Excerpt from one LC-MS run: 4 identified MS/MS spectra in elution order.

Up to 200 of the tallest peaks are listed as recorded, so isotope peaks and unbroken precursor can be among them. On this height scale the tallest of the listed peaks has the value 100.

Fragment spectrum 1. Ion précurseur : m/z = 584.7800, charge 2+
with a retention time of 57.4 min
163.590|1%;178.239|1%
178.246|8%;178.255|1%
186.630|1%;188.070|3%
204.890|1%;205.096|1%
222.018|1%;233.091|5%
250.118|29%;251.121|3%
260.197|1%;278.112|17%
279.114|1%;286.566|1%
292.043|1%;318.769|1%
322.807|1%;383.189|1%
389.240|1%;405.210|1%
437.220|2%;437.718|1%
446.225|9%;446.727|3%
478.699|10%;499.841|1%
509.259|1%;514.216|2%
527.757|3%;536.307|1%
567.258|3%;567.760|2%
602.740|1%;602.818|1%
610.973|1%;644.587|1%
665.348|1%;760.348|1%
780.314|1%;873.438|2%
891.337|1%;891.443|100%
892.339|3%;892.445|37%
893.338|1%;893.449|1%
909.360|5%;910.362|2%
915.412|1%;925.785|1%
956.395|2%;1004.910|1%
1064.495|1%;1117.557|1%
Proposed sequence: NYPEEFEKL
Confidence: 0.99
Lower-ranked matches: -
Calculated mass: 1167.5448 Da; From protein: TPR and ankyrin repeat-containing protein 1 (TRANK1, O15050)
Fragment annotation:
891.443  y7
892.445  y7 13C
250.118  a2
278.112  b2
446.225  y7(2+)
909.360  b7
251.121  a2 13C
446.727  y7(2+) 13C
527.757  y8(2+)
892.339  b7-17
437.220  y7-18(2+)
873.438  y7-18
910.362  b7 13C
536.307  y4
893.449  y7 13C2
893.338  b7-17 13C
260.197  y2
760.348  int. PEEFEK
780.314  b6
665.348  y5
279.114  b2 13C
389.240  y3
405.210  int. FEK
437.718  y7-18(2+) 13C

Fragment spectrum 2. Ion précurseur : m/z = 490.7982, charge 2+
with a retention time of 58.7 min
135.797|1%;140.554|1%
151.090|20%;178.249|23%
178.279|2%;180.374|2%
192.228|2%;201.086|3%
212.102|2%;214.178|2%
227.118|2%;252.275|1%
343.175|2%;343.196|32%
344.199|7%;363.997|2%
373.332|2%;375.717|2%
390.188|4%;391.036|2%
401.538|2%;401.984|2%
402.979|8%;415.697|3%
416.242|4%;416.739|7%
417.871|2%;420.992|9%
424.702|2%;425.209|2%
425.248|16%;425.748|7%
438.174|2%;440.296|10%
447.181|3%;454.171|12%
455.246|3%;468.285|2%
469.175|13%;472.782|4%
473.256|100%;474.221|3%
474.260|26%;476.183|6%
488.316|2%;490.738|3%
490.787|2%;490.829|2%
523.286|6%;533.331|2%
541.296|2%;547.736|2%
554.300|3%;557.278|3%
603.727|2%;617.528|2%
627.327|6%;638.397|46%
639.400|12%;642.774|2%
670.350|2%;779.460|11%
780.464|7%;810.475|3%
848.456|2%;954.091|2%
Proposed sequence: AVRLPTPNL
Confidence: 0.95
Lower-ranked matches: -
Calculated mass: 979.5815 Da; From protein: Thrombopoietin receptor (MPL, P40238)
Fragment annotation:
638.397  b6
343.196  y3
425.248  b8(2+)
639.400  b6 13C
440.296  b4
344.199  y3 13C
416.739  b8-17(2+)
425.748  b8(2+) 13C
523.286  y5-18
416.242  b8-18(2+)
810.475  y7
541.296  y5

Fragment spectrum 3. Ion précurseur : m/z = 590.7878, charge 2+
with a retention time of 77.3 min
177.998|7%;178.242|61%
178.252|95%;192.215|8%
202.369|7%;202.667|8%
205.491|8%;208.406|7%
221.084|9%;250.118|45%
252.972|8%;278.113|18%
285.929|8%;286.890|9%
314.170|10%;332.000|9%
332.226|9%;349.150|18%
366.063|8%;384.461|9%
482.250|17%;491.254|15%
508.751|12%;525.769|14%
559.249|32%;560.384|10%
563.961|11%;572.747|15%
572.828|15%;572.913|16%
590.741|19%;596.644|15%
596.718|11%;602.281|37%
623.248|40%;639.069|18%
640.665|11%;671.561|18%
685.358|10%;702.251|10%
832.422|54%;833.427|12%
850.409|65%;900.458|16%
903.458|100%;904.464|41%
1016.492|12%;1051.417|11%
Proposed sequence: NYAFKIYDF
Confidence: 0.99
Lower-ranked matches: -
Calculated mass: 1179.5601 Da; From protein: Calcium and integrin-binding family member 2 (CIB2, O75838)
Fragment annotation:
903.458  y7
832.422  y6
250.118  a2
904.464  y7 13C
278.113  b2
349.150  b3
900.458  b7
833.427  y6 13C
685.358  y5

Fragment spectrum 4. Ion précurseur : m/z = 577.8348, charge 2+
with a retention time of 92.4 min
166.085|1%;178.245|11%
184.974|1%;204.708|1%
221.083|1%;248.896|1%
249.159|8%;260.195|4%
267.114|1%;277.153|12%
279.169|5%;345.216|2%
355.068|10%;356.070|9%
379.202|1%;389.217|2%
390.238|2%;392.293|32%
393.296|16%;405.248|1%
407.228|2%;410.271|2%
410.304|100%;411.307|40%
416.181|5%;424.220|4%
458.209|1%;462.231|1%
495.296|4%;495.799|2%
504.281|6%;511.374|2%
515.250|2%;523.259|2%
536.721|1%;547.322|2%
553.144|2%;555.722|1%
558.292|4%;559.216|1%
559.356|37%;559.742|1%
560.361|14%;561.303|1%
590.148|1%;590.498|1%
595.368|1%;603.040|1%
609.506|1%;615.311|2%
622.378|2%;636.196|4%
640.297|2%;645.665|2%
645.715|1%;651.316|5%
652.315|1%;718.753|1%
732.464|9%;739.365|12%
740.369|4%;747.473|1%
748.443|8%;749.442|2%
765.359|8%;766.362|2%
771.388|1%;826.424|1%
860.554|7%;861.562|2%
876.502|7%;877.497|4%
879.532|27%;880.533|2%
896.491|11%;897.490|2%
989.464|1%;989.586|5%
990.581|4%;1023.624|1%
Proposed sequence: MYLKLVQLF
Confidence: 0.90
Lower-ranked matches: -
Calculated mass: 1153.6569 Da; From protein: Fanconi anemia group A protein (FANCA, O15360)
Fragment annotation:
748.443  b6
876.502  b7
860.554  y7
279.169  y2
989.586  b8
495.296  b8(2+)
990.581  b8 13C
861.562  y7 13C
749.442  b6 13C
407.228  y3
389.217  y3-18
495.799  b8(2+) 13C
1023.624  y8
267.114  a2
747.473  y6
166.085  y1
Likely interfering peptide: IYFPYVLKI [z=2] - y2 260.195, b2 277.153, b3 424.220, y6 732.464, y7 879.532, b7 896.491

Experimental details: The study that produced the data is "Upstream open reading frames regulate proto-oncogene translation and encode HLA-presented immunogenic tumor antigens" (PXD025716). Species: Homo sapiens. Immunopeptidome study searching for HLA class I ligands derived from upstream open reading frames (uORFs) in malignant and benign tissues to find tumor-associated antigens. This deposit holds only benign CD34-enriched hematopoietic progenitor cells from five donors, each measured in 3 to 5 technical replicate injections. Sample preparation did not include digestion with a protease. The fragments were produced by CID.